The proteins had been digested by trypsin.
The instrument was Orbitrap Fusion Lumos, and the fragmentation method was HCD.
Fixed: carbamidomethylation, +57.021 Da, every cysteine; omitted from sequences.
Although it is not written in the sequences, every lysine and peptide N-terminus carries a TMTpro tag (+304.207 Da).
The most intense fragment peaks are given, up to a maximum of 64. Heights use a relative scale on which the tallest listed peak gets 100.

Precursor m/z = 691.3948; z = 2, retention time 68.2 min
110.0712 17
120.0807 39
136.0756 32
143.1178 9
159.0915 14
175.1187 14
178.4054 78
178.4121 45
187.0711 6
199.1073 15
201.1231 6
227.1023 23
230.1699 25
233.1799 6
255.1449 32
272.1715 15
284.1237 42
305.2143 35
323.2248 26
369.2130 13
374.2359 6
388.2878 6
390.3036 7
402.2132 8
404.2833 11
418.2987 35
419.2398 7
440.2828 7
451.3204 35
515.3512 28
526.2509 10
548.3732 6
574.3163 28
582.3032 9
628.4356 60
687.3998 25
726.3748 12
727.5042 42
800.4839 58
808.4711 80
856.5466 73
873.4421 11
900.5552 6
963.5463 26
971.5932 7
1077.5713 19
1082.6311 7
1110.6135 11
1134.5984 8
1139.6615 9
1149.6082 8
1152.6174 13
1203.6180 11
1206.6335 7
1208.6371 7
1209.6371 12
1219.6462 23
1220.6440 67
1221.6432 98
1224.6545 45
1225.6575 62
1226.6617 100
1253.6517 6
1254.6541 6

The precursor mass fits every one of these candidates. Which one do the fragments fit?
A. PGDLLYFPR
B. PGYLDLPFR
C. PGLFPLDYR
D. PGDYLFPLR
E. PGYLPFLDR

A, that is, PGDLLYFPR.

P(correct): 0.99
Peak annotations:
- 175.1187: y1
- 272.1715: y2
- 419.2398: y3
- 582.3032: y4
- 808.4711: y6
- 574.3163: b3
- 687.3998: b4
- 800.4839: b5
- 963.5463: b6
- 1110.6135: b7
- 255.1449: y2-NH3
- 402.2132: y3-NH3
- 120.0807: imm. F
- 136.0756: imm. Y
- 305.2143: intact tag